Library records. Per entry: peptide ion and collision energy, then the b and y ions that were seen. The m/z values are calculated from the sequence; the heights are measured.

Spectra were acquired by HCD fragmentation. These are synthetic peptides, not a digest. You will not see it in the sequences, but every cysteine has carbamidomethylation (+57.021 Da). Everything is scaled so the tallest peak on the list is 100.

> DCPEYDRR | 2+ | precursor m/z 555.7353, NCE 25
BEGIN PEAKS
175.1190   3 "y1"
276.0649   4 "b2"
331.2201   22 "y2"
418.2065   10 "y6++"
498.2218   100 "y7++"
502.1602   2 "b4"
609.3104   1 "y4"
665.2236   2 "b5"
780.2505   7 "b6"
835.4057   2 "y6"
936.3516   2 "b7"
END PEAKS

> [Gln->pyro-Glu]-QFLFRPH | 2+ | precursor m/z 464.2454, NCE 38
BEGIN PEAKS
156.0768   45 "y1"
253.1295   58 "y2"
259.1077   5 "b2"
278.6532   9 "y4++"
335.1952   6 "y5++"
372.1918   6 "b3"
409.2306   37 "y3"
556.2991   100 "y4"
669.3831   34 "y5"
675.3613   9 "b5"
772.4141   2 "b6"
816.4515   1 "y6"
END PEAKS

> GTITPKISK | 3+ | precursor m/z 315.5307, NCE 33
BEGIN PEAKS
147.1128   56 "y1"
159.0764   21 "b2"
234.1448   89 "y2"
286.6920   61 "y5++"
337.2158   17 "y6++"
347.2289   71 "y3"
444.2816   12 "y8++"
475.3239   42 "y4"
572.3766   100 "y5"
673.4243   19 "y6"
END PEAKS

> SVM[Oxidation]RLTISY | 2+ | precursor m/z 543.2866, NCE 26
BEGIN PEAKS
182.0812   60 "y1"
187.1077   10 "b2"
269.1132   100 "y2"
302.1678   2 "b5++"
352.6916   8 "b6++"
382.1973   6 "y3"
409.2336   5 "b7++"
452.7497   15 "b8++"
483.2449   1 "y4"
490.2442   3 "b4"
499.7706   1 "y8++"
603.3283   11 "b5"
704.3760   35 "b6"
752.4301   4 "y6"
817.4600   89 "b7"
899.4655   24 "y7"
904.4921   39 "b8"
END PEAKS

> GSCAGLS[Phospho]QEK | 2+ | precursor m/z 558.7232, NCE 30
BEGIN PEAKS
145.0608   18 "b2"
147.1128   40 "y1"
276.1554   23 "y2"
305.0914   45 "b3"
376.1285   15 "b4"
404.2140   12 "y3"
486.6964   38 "y8++"
571.2123   34 "y4"
741.3179   100 "y6"
812.3550   71 "y7"
972.3856   7 "y8"
END PEAKS